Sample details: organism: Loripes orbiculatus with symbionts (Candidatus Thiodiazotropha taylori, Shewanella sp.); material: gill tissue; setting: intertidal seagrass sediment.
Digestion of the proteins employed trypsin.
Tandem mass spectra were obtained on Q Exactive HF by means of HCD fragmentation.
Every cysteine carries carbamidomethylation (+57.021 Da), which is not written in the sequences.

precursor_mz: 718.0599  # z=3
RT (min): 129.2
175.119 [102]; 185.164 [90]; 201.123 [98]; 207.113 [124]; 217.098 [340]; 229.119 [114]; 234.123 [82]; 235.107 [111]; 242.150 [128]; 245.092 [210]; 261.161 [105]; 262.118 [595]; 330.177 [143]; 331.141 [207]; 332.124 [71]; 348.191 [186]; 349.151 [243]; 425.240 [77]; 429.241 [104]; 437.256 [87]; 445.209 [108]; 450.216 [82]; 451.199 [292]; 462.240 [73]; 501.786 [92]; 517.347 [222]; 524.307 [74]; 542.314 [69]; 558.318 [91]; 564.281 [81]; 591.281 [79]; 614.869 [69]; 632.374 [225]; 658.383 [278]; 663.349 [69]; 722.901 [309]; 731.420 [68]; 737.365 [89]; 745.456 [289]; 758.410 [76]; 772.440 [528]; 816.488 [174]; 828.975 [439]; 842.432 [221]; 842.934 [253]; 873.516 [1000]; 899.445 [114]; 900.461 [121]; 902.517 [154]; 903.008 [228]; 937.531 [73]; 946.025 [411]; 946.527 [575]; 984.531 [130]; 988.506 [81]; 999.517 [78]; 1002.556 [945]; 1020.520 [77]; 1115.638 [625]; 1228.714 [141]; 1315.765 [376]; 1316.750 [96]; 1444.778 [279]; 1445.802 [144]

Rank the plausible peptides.
FNSFLVESLLEGAIDTLKR (confident, 98%)

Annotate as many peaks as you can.
175.119: y(1)
517.347: y(4)
632.374: y(5)
745.456: y(6)
816.488: y(7)
873.516: y(8)
437.256: y(8)++
1002.556: y(9)
501.786: y(9)++
1115.638: y(10)
558.318: y(10)++
1228.714: y(11)
614.869: y(11)++
1315.765: y(12)
658.383: y(12)++
1444.778: y(13)
722.901: y(13)++
772.440: y(14)++
828.975: y(15)++
902.517: y(16)++
946.025: y(17)++
262.118: b(2)
349.151: b(3)
984.531: y(9)-H2O
937.531: y(17)-NH3++
245.092: b(2)-NH3
331.141: b(3)-H2O
332.124: b(3)-NH3
591.281: b(5)-H2O
1020.520: b(9)-NH3
234.123: a(2)
201.123: int(SL)
207.113: int(SF-CO)
217.098: int(SF-H2O)
229.119: int(VE)
235.107: int(SF)
242.150: int(GAI)
261.161: int(FL)
348.191: int(SFL)
946.527: y(17)++ isotope